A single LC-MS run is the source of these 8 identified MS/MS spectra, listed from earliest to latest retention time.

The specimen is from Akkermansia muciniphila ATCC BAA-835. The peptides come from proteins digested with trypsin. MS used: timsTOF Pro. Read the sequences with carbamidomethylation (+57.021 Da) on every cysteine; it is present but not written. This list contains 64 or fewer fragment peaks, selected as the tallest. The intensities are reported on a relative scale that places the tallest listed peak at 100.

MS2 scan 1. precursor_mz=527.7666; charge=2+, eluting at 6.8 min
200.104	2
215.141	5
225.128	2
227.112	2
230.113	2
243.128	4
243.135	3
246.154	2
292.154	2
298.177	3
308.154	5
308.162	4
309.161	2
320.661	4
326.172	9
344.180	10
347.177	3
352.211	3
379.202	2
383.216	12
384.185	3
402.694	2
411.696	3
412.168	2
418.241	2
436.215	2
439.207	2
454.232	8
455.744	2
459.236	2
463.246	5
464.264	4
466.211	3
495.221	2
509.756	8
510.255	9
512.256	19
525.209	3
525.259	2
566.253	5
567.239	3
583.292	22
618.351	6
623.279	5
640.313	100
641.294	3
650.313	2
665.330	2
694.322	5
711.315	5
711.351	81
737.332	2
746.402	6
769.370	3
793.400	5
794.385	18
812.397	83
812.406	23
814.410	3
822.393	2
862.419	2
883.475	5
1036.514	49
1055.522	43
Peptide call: ELTAGAEHAR (prob. 99%)
Calculated monoisotopic mass: 1053.5203 Da
Error: -1.6 ppm
Ion assignments:
200.104	2	AGA internal
215.141	5	a2
225.128	2	none
227.112	2	none
230.113	2	TAG internal
243.128	4	none
243.135	3	b2
246.154	2	y2
292.154	2	y5^2+
298.177	3	none
308.154	5	none
308.162	4	none
309.161	2	none
320.661	4	y6^2+
326.172	9	b3-H2O
344.180	10	b3
347.177	3	y7-H2O^2+
352.211	3	none
379.202	2	none
383.216	12	y3
384.185	3	none
402.694	2	none
411.696	3	none
412.168	2	none
418.241	2	none
436.215	2	none
439.207	2	none
454.232	8	b5-H2O
455.744	2	none
459.236	2	none
463.246	5	y9^2+
464.264	4	none
466.211	3	none
495.221	2	none
509.756	8	none
510.255	9	none
512.256	19	y4
525.209	3	none
525.259	2	b6-H2O
566.253	5	none
567.239	3	none
583.292	22	y5
618.351	6	none
623.279	5	none
640.313	100	y6
641.294	3	none
650.313	2	none
665.330	2	none
694.322	5	y7-NH3
711.315	5	none
711.351	81	y7
737.332	2	none
746.402	6	none
769.370	3	none
793.400	5	none
794.385	18	y8-H2O
812.397	83	y8
812.406	23	none
814.410	3	none
822.393	2	none
862.419	2	none
883.475	5	none
1036.514	49	none
1055.522	43	none

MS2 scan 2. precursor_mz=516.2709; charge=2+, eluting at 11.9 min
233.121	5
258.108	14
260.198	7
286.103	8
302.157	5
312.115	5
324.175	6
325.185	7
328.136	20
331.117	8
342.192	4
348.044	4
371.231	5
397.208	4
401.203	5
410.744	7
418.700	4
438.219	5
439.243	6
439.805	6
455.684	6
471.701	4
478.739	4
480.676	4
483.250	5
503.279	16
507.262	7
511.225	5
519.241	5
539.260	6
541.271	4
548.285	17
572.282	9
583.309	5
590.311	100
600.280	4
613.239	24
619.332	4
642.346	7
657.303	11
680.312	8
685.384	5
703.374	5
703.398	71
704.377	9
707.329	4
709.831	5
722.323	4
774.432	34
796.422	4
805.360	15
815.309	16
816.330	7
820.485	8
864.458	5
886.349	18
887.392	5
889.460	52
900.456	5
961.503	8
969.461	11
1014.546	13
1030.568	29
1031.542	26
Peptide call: AADALSDQLK (prob. 99%)
Calculated monoisotopic mass: 1030.5295 Da
Error: -2.2 ppm
Ion assignments:
233.121	5	none
258.108	14	b3
260.198	7	y2
286.103	8	none
302.157	5	none
312.115	5	none
324.175	6	none
325.185	7	none
328.136	20	none
331.117	8	none
342.192	4	none
348.044	4	none
371.231	5	y3-NH3
397.208	4	none
401.203	5	none
410.744	7	none
418.700	4	none
438.219	5	none
439.243	6	none
439.805	6	none
455.684	6	none
471.701	4	none
478.739	4	none
480.676	4	none
483.250	5	none
503.279	16	y4
507.262	7	p-H2O^2+
511.225	5	none
519.241	5	none
539.260	6	none
541.271	4	none
548.285	17	none
572.282	9	none
583.309	5	none
590.311	100	y5
600.280	4	none
613.239	24	none
619.332	4	none
642.346	7	none
657.303	11	none
680.312	8	none
685.384	5	y6-H2O
703.374	5	none
703.398	71	y6
704.377	9	none
707.329	4	none
709.831	5	none
722.323	4	none
774.432	34	y7
796.422	4	none
805.360	15	none
815.309	16	none
816.330	7	none
820.485	8	none
864.458	5	none
886.349	18	none
887.392	5	none
889.460	52	y8
900.456	5	none
961.503	8	none
969.461	11	none
1014.546	13	none
1030.568	29	none
1031.542	26	none

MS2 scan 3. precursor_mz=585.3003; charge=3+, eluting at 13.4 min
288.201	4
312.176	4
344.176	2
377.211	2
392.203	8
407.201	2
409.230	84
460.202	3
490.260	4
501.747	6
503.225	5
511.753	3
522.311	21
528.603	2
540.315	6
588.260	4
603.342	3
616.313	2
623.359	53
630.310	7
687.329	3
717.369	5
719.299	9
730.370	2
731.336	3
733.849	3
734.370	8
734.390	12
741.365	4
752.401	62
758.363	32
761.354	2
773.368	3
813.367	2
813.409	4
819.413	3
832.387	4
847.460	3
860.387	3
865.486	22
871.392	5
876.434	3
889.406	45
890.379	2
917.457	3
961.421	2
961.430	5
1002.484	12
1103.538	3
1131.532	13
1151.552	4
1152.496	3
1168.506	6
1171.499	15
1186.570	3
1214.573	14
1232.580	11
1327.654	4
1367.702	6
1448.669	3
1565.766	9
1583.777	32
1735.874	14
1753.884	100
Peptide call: GITDKDGAMIETIPHR (prob. 99%)
Calculated monoisotopic mass: 1752.8829 Da
Error: -2.2 ppm
Ion assignments:
288.201	4	none
312.176	4	y2
344.176	2	none
377.211	2	none
392.203	8	y3-NH3
407.201	2	none
409.230	84	y3
460.202	3	TDKD internal
490.260	4	none
501.747	6	b10^2+
503.225	5	none
511.753	3	none
522.311	21	y4
528.603	2	none
540.315	6	none
588.260	4	none
603.342	3	none
616.313	2	none
623.359	53	y5
630.310	7	b6
687.329	3	b7
717.369	5	none
719.299	9	none
730.370	2	a8
731.336	3	none
733.849	3	none
734.370	8	none
734.390	12	y6-H2O
741.365	4	none
752.401	62	y6
758.363	32	b8
761.354	2	none
773.368	3	none
813.367	2	none
813.409	4	none
819.413	3	none
832.387	4	none
847.460	3	none
860.387	3	none
865.486	22	y7
871.392	5	b9-H2O
876.434	3	none
889.406	45	b9
890.379	2	none
917.457	3	none
961.421	2	none
961.430	5	none
1002.484	12	b10
1103.538	3	a11
1131.532	13	b11
1151.552	4	none
1152.496	3	none
1168.506	6	none
1171.499	15	none
1186.570	3	none
1214.573	14	b12-H2O
1232.580	11	b12
1327.654	4	b13-H2O
1367.702	6	y12
1448.669	3	none
1565.766	9	y14-H2O
1583.777	32	y14
1735.874	14	none
1753.884	100	p

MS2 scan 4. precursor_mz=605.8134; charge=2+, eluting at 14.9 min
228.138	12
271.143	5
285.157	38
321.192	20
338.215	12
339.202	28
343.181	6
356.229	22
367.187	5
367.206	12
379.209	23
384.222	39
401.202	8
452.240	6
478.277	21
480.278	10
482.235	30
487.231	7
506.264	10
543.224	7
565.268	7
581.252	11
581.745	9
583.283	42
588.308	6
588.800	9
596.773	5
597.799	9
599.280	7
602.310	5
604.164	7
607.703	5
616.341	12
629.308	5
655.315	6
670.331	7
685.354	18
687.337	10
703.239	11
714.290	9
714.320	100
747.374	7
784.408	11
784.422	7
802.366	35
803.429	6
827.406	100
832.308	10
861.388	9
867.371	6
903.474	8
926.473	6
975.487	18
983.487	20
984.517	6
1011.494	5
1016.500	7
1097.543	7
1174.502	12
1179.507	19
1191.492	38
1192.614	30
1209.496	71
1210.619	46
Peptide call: LNGVIMTGSYR (prob. 99%)
Calculated monoisotopic mass: 1209.6176 Da
Error: -4.4 ppm
Ion assignments:
228.138	12	b2
271.143	5	none
285.157	38	b3
321.192	20	none
338.215	12	none
339.202	28	none
343.181	6	none
356.229	22	a4
367.187	5	none
367.206	12	none
379.209	23	none
384.222	39	b4
401.202	8	none
452.240	6	none
478.277	21	none
480.278	10	b5-NH3
482.235	30	y4
487.231	7	none
506.264	10	none
543.224	7	none
565.268	7	y5-H2O
581.252	11	none
581.745	9	none
583.283	42	y5
588.308	6	none
588.800	9	none
596.773	5	none
597.799	9	none
599.280	7	none
602.310	5	none
604.164	7	none
607.703	5	none
616.341	12	none
629.308	5	none
655.315	6	none
670.331	7	none
685.354	18	none
687.337	10	none
703.239	11	none
714.290	9	none
714.320	100	y6
747.374	7	none
784.408	11	none
784.422	7	none
802.366	35	none
803.429	6	none
827.406	100	y7
832.308	10	none
861.388	9	none
867.371	6	none
903.474	8	none
926.473	6	y8
975.487	18	none
983.487	20	y9
984.517	6	none
1011.494	5	none
1016.500	7	none
1097.543	7	y10
1174.502	12	none
1179.507	19	none
1191.492	38	none
1192.614	30	none
1209.496	71	none
1210.619	46	p

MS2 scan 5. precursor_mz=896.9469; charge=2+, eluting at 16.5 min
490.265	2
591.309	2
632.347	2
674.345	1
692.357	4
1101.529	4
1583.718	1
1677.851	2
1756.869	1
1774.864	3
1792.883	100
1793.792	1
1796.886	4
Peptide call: DKVFTTPQEDWAISR (prob. 90%)
Calculated monoisotopic mass: 1791.8792 Da
Error: +0.0 ppm
Ion assignments:
490.265	2	b4
591.309	2	b5
632.347	2	y5
674.345	1	b6-H2O
692.357	4	b6
1101.529	4	y9
1583.718	1	none
1677.851	2	y14
1756.869	1	none
1774.864	3	none
1792.883	100	p
1793.792	1	none
1796.886	4	none

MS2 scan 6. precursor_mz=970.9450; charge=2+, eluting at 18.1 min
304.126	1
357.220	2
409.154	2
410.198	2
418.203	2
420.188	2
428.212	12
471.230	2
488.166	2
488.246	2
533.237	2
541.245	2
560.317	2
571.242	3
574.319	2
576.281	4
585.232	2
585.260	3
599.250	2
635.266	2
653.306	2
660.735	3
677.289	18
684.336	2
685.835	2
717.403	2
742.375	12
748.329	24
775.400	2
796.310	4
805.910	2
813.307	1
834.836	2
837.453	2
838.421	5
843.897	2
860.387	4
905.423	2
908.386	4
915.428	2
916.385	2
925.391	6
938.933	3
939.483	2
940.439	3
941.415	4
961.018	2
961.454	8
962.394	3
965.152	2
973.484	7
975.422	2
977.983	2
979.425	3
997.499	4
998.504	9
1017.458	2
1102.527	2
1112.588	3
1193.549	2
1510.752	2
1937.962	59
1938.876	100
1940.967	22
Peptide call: GETM[Oxidation]SLCLATLAPM[Oxidation]EER (prob. 90%)
Calculated monoisotopic mass: 1939.8689 Da
Error: +3.4 ppm
Ion assignments:
304.126	1	none
357.220	2	none
409.154	2	none
410.198	2	none
418.203	2	none
420.188	2	none
428.212	12	none
471.230	2	none
488.166	2	none
488.246	2	none
533.237	2	none
541.245	2	none
560.317	2	none
571.242	3	none
574.319	2	none
576.281	4	none
585.232	2	none
585.260	3	none
599.250	2	none
635.266	2	b6
653.306	2	none
660.735	3	none
677.289	18	y5
684.336	2	none
685.835	2	none
717.403	2	none
742.375	12	none
748.329	24	y6
775.400	2	none
796.310	4	none
805.910	2	none
813.307	1	none
834.836	2	none
837.453	2	none
838.421	5	none
843.897	2	none
860.387	4	none
905.423	2	none
908.386	4	b8
915.428	2	b9-CH4SO
916.385	2	none
925.391	6	none
938.933	3	none
939.483	2	none
940.439	3	none
941.415	4	none
961.018	2	none
961.454	8	none
962.394	3	none
965.152	2	none
973.484	7	none
975.422	2	none
977.983	2	none
979.425	3	b9
997.499	4	none
998.504	9	none
1017.458	2	none
1102.527	2	none
1112.588	3	none
1193.549	2	b11
1510.752	2	none
1937.962	59	none
1938.876	100	none
1940.967	22	none
Looks chimeric with: YNAAYNMLPSAPINDQR (2+, m/z 969.46): y3 (418.203), b4 (420.188), b8 (941.415), y9 (997.499)

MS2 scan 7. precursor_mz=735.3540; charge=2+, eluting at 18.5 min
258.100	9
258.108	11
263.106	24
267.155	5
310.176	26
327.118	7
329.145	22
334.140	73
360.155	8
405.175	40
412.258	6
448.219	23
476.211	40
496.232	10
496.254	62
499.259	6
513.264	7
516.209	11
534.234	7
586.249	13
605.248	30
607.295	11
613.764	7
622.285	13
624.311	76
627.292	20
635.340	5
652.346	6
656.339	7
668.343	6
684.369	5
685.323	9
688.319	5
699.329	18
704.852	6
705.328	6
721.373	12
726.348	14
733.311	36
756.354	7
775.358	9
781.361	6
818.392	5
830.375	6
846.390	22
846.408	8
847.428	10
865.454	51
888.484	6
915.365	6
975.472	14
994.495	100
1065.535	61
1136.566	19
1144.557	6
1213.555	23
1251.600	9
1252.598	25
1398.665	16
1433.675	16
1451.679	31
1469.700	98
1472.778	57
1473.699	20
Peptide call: AFDAAEQIQWYK (prob. 99%)
Calculated monoisotopic mass: 1468.6987 Da
Error: -3.6 ppm
Ion assignments:
258.100	9	none
258.108	11	EQ internal
263.106	24	none
267.155	5	none
310.176	26	y2
327.118	7	none
329.145	22	AEQ internal
334.140	73	b3
360.155	8	none
405.175	40	b4
412.258	6	none
448.219	23	a5
476.211	40	b5
496.232	10	none
496.254	62	y3
499.259	6	none
513.264	7	none
516.209	11	none
534.234	7	none
586.249	13	none
605.248	30	b6
607.295	11	none
613.764	7	none
622.285	13	none
624.311	76	y4
627.292	20	none
635.340	5	none
652.346	6	none
656.339	7	none
668.343	6	none
684.369	5	none
685.323	9	none
688.319	5	none
699.329	18	none
704.852	6	none
705.328	6	none
721.373	12	none
726.348	14	p-H2O^2+
733.311	36	b7
756.354	7	none
775.358	9	none
781.361	6	none
818.392	5	none
830.375	6	none
846.390	22	none
846.408	8	b8
847.428	10	none
865.454	51	y6
888.484	6	none
915.365	6	none
975.472	14	none
994.495	100	y7
1065.535	61	y8
1136.566	19	y9
1144.557	6	none
1213.555	23	none
1251.600	9	y10
1252.598	25	none
1398.665	16	y11
1433.675	16	none
1451.679	31	none
1469.700	98	p
1472.778	57	none
1473.699	20	none

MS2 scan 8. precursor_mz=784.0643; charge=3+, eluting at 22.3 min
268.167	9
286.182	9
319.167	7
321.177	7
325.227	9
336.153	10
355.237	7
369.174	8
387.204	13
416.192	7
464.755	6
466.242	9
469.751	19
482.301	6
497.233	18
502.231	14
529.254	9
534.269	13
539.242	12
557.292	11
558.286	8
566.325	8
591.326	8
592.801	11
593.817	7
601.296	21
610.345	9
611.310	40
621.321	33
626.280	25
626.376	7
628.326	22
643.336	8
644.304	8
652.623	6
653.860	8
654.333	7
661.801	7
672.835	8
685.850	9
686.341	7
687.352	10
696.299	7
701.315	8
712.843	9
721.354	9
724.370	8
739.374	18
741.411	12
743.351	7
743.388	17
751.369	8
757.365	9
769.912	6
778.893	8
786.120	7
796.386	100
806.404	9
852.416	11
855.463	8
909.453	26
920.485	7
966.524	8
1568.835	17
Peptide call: IAEQSVLNTEVGEALGISSMSSK (prob. 90%)
Calculated monoisotopic mass: 2349.1734 Da
Error: -1.0 ppm
Ion assignments:
268.167	9	none
286.182	9	none
319.167	7	none
321.177	7	y3
325.227	9	none
336.153	10	none
355.237	7	none
369.174	8	none
387.204	13	none
416.192	7	none
464.755	6	none
466.242	9	none
469.751	19	none
482.301	6	none
497.233	18	none
502.231	14	none
529.254	9	b5
534.269	13	none
539.242	12	y5
557.292	11	none
558.286	8	none
566.325	8	none
591.326	8	none
592.801	11	none
593.817	7	none
601.296	21	none
610.345	9	none
611.310	40	b6-NH3
621.321	33	none
626.280	25	y6
626.376	7	none
628.326	22	b6
643.336	8	none
644.304	8	none
652.623	6	none
653.860	8	none
654.333	7	none
661.801	7	none
672.835	8	none
685.850	9	none
686.341	7	none
687.352	10	none
696.299	7	none
701.315	8	none
712.843	9	none
721.354	9	y7-H2O
724.370	8	none
739.374	18	y7
741.411	12	b7
743.351	7	none
743.388	17	none
751.369	8	none
757.365	9	none
769.912	6	none
778.893	8	none
786.120	7	none
796.386	100	y8
806.404	9	none
852.416	11	none
855.463	8	b8
909.453	26	y9
920.485	7	none
966.524	8	none
1568.835	17	none
Looks chimeric with: LICDVLTEGVFGSR (2+, m/z 783.40): b3 (387.204), y4 (466.242), b4 (502.231), b5 (601.296), y7 (751.369), y8 (852.416)